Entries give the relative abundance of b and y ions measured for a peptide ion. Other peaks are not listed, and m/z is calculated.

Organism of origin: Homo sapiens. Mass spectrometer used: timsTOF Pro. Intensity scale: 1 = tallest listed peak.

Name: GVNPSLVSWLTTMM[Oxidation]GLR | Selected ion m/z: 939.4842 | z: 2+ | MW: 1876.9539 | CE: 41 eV
#                   m/z (Th)            Relative intensity  ion
-------------------------------------------------------------------------------
1                   345.22              1.00                y3
2                   368.19              0.54                b4
3                   568.31              0.56                b6
4                   667.38              0.54                b7
5                   724.35              0.25                y6
6                   754.41              0.41                b8
7                   825.40              0.59                y7
8                   938.48              0.51                y8
9                   940.49              0.56                b9
10                  1053.57             0.39                b10
11                  1211.59             0.16                y10
12                  1310.66             0.28                y11

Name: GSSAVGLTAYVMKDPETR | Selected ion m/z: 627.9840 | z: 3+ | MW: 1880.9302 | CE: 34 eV
#                   m/z (Th)            Relative intensity  ion
-------------------------------------------------------------------------------
1                   276.17              0.72                y2
2                   303.13              0.62                b4
3                   405.21              0.45                y3
4                   502.26              1.00                y4
5                   569.78              0.71                y9 2+
6                   605.30              0.42                y10 2+
7                   617.29              0.62                y5
8                   655.82              0.48                y11 2+
9                   740.88              0.68                y13 2+
10                  745.38              0.41                y6
11                  790.41              0.34                y14 2+
12                  825.93              0.40                y15 2+
13                  876.42              0.48                y7
14                  912.96              0.06                y17 2+
15                  975.49              0.38                y8
16                  1138.56             0.38                y9
17                  1310.64             0.08                y11

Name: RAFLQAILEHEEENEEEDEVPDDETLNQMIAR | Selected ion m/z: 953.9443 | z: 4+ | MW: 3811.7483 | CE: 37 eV
#                   m/z (Th)            Relative intensity  ion
-------------------------------------------------------------------------------
1                   359.24              0.42                y3
2                   457.28              0.54                b8 2+
3                   490.28              0.18                y4
4                   701.84              0.84                y12 2+
5                   732.38              0.72                y6
6                   751.37              0.64                y13 2+
7                   800.48              0.40                b7
8                   845.47              0.33                y7
9                   905.44              0.77                b15 2+
10                  946.51              0.53                y8
11                  969.96              0.41                b16 2+
12                  1034.48             0.82                b17 2+
13                  1075.56             0.43                y9
14                  1092.00             0.58                b18 2+
15                  1156.52             1.00                b19 2+
16                  1206.05             0.98                b20 2+
17                  1308.71             0.44                b11
18                  1402.66             0.49                y12

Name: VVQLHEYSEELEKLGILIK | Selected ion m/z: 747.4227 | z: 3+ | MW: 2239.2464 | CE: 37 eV
#                   m/z (Th)            Relative intensity  ion
-------------------------------------------------------------------------------
1                   260.20              0.46                y2
2                   327.20              0.56                b3
3                   440.29              0.48                b4
4                   543.39              0.63                y5
5                   577.35              0.87                b5
6                   578.37              0.66                y10 2+
7                   656.47              0.53                y6
8                   706.39              0.35                b6
9                   767.94              0.59                y13 2+
10                  784.57              0.95                y7
11                  832.46              0.60                y14 2+
12                  869.45              0.79                b7
13                  877.95              1.00                b15 2+
14                  900.99              0.69                y15 2+
15                  913.61              0.75                y8
16                  957.53              0.58                y16 2+
17                  991.04              0.46                b17 2+
18                  1021.56             0.80                y17 2+
19                  1026.69             0.18                y9
20                  1214.57             0.20                b10
21                  1327.65             0.30                b11

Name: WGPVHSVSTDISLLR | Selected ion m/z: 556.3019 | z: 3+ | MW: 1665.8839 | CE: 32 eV
#                   m/z (Th)            Relative intensity  ion
-------------------------------------------------------------------------------
1                   288.20              0.54                y2
2                   401.29              0.46                y3
3                   488.32              0.42                y4
4                   601.40              0.28                y5
5                   614.34              0.86                y11 2+
6                   664.32              0.35                b6
7                   712.40              0.50                y13 2+
8                   716.43              0.35                y6
9                   740.91              1.00                y14 2+
10                  763.39              0.51                b7
11                  817.48              0.56                y7
12                  904.51              0.50                y8
13                  1003.58             0.41                y9
14                  1066.50             0.54                b10
15                  1090.61             0.32                y10
16                  1179.58             0.31                b11
17                  1227.67             0.31                y11

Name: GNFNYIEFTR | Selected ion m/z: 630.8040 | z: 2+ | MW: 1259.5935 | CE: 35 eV
#                   m/z (Th)            Relative intensity  ion
-------------------------------------------------------------------------------
1                   276.17              0.09                y2
2                   319.14              0.07                b3
3                   423.24              0.19                y3
4                   433.18              0.04                b4
5                   552.28              1.00                y4
6                   596.25              0.10                b5
7                   665.36              0.80                y5
8                   709.33              0.07                b6
9                   828.43              0.54                y6
10                  838.37              0.05                b7
11                  942.47              0.56                y7
12                  1089.54             0.06                y8

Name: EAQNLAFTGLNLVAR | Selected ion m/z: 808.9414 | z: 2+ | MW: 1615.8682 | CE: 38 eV
#                   m/z (Th)            Relative intensity  ion
-------------------------------------------------------------------------------
1                   329.15              0.82                b3
2                   443.19              0.95                b4
3                   556.27              0.33                b5
4                   572.35              0.47                y5
5                   627.31              0.34                b6
6                   685.44              0.40                y6
7                   742.46              0.34                y7
8                   774.38              0.39                b7
9                   843.50              0.12                y8
10                  990.57              0.72                y9
11                  1061.61             1.00                y10
12                  1174.69             0.31                y11
13                  1288.74             0.29                y12

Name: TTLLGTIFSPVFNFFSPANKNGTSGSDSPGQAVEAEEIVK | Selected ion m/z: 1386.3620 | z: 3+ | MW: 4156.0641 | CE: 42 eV
#                   m/z (Th)            Relative intensity  ion
-------------------------------------------------------------------------------
1                   316.19              0.65                b3
2                   359.27              0.81                y3
3                   429.27              0.79                b4
4                   587.34              0.12                b6
5                   688.39              0.99                y6
6                   700.42              0.30                b7
7                   817.43              0.53                y7
8                   847.49              0.66                b8
9                   916.50              0.45                y8
10                  934.52              1.00                b9
11                  987.54              0.78                y9
12                  1177.61             0.75                b22 2+
13                  1391.76             0.26                b13

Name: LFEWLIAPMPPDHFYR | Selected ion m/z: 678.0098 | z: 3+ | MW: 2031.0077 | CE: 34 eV
#                   m/z (Th)            Relative intensity  ion
-------------------------------------------------------------------------------
1                   261.16              0.72                b2
2                   390.20              0.50                b3
3                   466.22              1.00                y7 2+
4                   576.28              0.84                b4
5                   580.27              0.73                y9 2+
6                   622.31              0.66                y4
7                   689.37              0.67                b5
8                   737.34              0.48                y5
9                   834.39              0.50                y6
10                  847.92              0.08                b14 2+
11                  886.43              0.86                y14 2+
12                  931.44              0.45                y7
13                  1159.54             0.54                y9
14                  1230.57             0.64                y10